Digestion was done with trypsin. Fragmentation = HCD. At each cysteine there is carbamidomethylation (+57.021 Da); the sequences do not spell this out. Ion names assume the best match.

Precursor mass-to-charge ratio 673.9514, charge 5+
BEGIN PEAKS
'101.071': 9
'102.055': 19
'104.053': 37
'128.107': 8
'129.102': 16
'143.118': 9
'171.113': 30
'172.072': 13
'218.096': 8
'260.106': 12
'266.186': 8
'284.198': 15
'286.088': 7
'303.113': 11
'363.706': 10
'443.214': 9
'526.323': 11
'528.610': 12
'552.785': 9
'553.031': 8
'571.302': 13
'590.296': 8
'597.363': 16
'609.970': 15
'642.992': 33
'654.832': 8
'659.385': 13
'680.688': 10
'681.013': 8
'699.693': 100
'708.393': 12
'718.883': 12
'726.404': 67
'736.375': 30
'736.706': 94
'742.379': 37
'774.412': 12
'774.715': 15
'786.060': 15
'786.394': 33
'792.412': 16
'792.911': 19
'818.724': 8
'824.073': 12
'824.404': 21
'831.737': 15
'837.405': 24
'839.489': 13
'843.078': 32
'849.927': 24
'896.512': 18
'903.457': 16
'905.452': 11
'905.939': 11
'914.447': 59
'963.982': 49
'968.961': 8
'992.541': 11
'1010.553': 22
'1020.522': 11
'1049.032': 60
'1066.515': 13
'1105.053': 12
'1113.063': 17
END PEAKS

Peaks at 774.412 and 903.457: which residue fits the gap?
The distance between the peaks is 129.045, which fits the residue mass of glutamate (E), 129.043.

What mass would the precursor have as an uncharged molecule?
Evaluating 5 × (m/z − 1.00728) gives 3364.721 Da.

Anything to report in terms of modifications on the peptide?
Yes. Modification list: acetylation on the N-terminus.

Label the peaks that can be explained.
| m/z | ion |
|---|---|
| 659.385 | y5+ |
| 774.412 | y6+ +D |
| 903.457 | y7+ +E |
| 1066.515 | y8+ +Y |
| 654.832 | y10++ +NK |
| 718.883 | y11++ +K |
| 792.412 | y12++ +F |
| 528.610 | y12+++ |
| 849.927 | y13++ +D |
| 914.447 | y14++ +E |
| 609.970 | y14+++ |
| 963.982 | y15++ +V |
| 642.992 | y15+++ |
| 1020.522 | y16++ +L |
| 680.688 | y16+++ |
| 1049.032 | y17++ +G |
| 699.693 | y17+++ |
| 1113.063 | y18++ +Q |
| 742.379 | y18+++ |
| 786.060 | y19+++ +M |
| 824.073 | y20+++ +N |
| 843.078 | y21+++ +G |
| 284.198 | b2+ +(+42.01)-LK |
| 526.323 | b4+ +LE |
| 597.363 | b5+ +A |
| 726.404 | b6+ +E |
| 363.706 | b6++ |
| 839.489 | b7+ +L |
| 896.512 | b8+ +G |
| 1010.553 | b9+ +N |
| 571.302 | b10++ +M |
| 905.452 | y14-H2O++ |
| 905.939 | y14-NH3++ |
| 266.186 | b2-H2O+ |
| 708.393 | b6-H2O+ |
| 992.541 | b9-H2O+ |
| 128.107 | a1+ |
| 143.118 | int LG-CO |
| 171.113 | int LG |
| 172.072 | int GN |
| 260.106 | int MQ |
| 303.113 | int GNM |
| 443.214 | int LEAE |
| 101.071 | imm. Q |
| 102.055 | imm. E |
| 104.053 | imm. M |
| 786.394 | y19+++ iso1 |
| 792.911 | y12++ iso1 |
| 824.404 | y20+++ iso1 |

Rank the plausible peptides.
(+42.01)-LKLEAELGNMQGLVEDFKNKYEDEINKR, probability 0.90

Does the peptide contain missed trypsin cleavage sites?
4 altogether: after K2, K18, K20 and K27.